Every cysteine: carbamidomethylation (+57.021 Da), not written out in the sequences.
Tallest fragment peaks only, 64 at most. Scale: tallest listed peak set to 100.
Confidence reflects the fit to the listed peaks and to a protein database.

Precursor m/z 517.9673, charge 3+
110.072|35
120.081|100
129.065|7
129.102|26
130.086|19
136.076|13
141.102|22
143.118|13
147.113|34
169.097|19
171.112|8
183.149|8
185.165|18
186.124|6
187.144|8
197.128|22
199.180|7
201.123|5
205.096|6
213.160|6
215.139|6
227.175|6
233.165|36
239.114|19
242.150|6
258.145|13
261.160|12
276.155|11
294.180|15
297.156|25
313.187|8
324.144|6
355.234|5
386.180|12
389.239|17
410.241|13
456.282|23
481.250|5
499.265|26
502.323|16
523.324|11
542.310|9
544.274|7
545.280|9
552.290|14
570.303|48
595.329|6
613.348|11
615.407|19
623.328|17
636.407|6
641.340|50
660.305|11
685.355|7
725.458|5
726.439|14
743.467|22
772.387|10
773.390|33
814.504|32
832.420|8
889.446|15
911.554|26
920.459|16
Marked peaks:
H immonium: 110.072
F immonium: 120.081
y1-H2O: 129.102
y1-NH3: 130.086
int(AP-CO): 141.102
y1: 147.113
int(AP): 169.097
int(LL-CO): 199.180
int(LL): 227.175
int(FL-CO): 233.165
b2: 239.114
int(QL): 242.150
y2-H2O: 258.145
int(FL): 261.160
y2: 276.155
int(PAQ): 297.156
int(AQL): 313.187
int(QLL): 355.234
b3: 386.180
y3: 389.239
int(PAQL): 410.241
y8++: 456.282
b4-H2O: 481.250
b4: 499.265
y4: 502.323
int(PAQLL): 523.324
a5: 542.310
b5-H2O: 552.290
b5: 570.303
a6: 613.348
y5: 615.407
b6-H2O: 623.328
int(PAQLLL): 636.407
b6: 641.340
y6-H2O: 725.458
y6-NH3: 726.439
y6: 743.467
y7: 814.504
y8: 911.554
b9-NH3: 920.459
Match: HTFLAAPAQLLLEK - 0.99
Molecular formula: C73H118N18O19; Theoretical neutral mass: 1550.8821 Da; Mass error: -1.3 ppm; Backbone bonds with an ion: 12 of 13; Source protein: Protein GREB1 (GREB1, Q4ZG55); Position in protein: 1803-1816; Protein's organism: Homo sapiens; Neutral mass: 1550.880 Da

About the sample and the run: Organism(s): Homo sapiens. The sample: material: high-grade serous ovarian tumour tissue; clinical group: high-grade serous ovarian cancer. Proteolysis was carried out with trypsin. Fragmentation type: HCD.